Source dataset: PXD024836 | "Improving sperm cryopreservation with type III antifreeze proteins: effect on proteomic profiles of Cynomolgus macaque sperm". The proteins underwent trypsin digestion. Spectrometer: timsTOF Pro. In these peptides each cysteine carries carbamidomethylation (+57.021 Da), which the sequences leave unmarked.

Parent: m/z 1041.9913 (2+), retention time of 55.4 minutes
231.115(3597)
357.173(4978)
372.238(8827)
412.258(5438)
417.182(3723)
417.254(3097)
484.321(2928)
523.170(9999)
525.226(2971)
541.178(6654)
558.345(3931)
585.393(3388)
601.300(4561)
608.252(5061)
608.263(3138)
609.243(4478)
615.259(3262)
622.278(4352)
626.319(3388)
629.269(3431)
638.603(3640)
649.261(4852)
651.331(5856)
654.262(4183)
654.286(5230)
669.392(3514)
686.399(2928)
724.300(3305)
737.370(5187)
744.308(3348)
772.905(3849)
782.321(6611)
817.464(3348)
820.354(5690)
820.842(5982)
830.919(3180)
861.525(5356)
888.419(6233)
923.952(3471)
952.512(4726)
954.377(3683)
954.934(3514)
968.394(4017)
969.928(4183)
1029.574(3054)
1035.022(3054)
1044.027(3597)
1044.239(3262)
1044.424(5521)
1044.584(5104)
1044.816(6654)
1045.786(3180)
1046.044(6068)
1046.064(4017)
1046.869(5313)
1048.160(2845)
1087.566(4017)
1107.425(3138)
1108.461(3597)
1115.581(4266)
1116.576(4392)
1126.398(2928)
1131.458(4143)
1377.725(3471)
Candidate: (pyro)-QQADDLQWYHQELGQLK [90%]
Modifications: cyclisation to pyroglutamate on the N-terminus
Calculated mass: 2081.9807 Da
Backbone bonds with an ion: 6 of 16
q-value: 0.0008
Peaks accounted for:
523.170 b5-H2O
541.178 b5
782.321 b7
651.331 y10++
952.512 y8
1116.576 y9 isotope
1115.581 y9
654.262 b6
1131.458 b9
968.394 b8
558.345 y5
669.392 y6-H2O